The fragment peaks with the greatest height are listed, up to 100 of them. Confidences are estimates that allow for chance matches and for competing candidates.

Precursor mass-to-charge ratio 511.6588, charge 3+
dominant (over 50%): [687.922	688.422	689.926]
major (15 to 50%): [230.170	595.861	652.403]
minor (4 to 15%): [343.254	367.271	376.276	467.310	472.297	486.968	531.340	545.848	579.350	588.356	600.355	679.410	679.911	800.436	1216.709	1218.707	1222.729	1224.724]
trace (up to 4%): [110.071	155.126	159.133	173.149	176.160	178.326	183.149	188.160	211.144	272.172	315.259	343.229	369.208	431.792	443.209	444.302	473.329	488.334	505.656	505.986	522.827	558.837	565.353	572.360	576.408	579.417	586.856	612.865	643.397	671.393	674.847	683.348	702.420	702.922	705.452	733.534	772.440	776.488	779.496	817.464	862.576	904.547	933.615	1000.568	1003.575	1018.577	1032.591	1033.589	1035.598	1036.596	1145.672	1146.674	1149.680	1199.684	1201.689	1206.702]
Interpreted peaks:
y1 376.276
y2 733.534
y2^2+ 367.271
y3 862.576
y3^2+ 431.792
y4 933.615
y4^2+ 467.310
y5^2+ 531.340
y6^2+ 595.861
b1 343.254
b2 472.297
b3 600.355
b4 671.393
b5 800.436
b6^2+ 579.350
y5-NH3^2+ 522.827
y6-H2O^2+ 586.856
a1 315.259
a2 444.302
a3 572.360
a4 643.397
a5 772.440
precursor-H2O^3+ 505.656
precursor-NH3^3+ 505.986
intact tag 230.170
Rank 1: (tmt)-LEQAEK(tmt)K(tmt) 0.99
Formula: C60[13C]12H124N13[15N]3O19 | Matched intensity: 26% | Bonds covered: 6 of 6 | From protein: Tropomyosin beta chain (Tpm2, P58774) | Protein positions: 71-77 | Neutral mass: 1531.955 Da

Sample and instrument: This one is from Mus musculus. Sample details: strain: C57BL/6J; material: quadriceps muscle; extract: TiO2 phosphopeptide enrichment (acetyl-lysine flow-through); sex: male; mixed groups: young, aged, aged + Corylin, pooled reference. Proteolysis: trypsin. The spectra were recorded on Orbitrap Fusion Lumos.